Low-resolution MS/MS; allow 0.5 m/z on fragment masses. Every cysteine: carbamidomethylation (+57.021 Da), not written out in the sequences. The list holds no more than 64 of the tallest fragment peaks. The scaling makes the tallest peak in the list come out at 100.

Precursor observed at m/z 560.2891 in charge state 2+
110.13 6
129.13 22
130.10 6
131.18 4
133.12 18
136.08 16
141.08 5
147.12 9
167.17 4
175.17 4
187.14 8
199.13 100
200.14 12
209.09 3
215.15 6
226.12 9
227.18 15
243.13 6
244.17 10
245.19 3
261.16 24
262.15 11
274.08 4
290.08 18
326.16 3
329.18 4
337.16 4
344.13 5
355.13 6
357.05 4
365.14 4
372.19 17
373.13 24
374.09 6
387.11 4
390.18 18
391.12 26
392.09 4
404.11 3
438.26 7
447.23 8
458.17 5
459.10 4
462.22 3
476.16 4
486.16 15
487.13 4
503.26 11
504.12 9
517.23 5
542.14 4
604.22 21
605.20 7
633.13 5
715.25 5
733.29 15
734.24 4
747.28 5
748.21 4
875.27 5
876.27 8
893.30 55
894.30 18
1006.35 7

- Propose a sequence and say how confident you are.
  LICETIENK - 0.99

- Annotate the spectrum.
  129.13: y(1)-H2O | 147.12: y(1) | 199.13: a(2) | 209.09: b(2)-H2O | 227.18: b(2) | 244.17: y(2)-NH3 | 261.16: y(2) | 372.19: y(3)-H2O | 373.13: y(3)-NH3 | 374.09: y(3)-NH3 isotope | 387.11: b(3) | 390.18: y(3) | 447.23: y(7)++ | 486.16: y(4)-NH3 | 487.13: y(4)-NH3 isotope | 503.26: y(4) | 604.22: y(5) | 605.20: y(5) isotope | 715.25: y(6)-H2O | 733.29: y(6) | 734.24: y(6) isotope | 876.27: y(7)-NH3 | 893.30: y(7) | 894.30: y(7) isotope

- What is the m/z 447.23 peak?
  mz=447.23; ion=y(7)++; description=the last 7 residues (CETIENK), charge 2+

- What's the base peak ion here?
  m/z 199.13 is assigned as a(2), that is, the first 2 residues (LI), charge 1+, minus CO.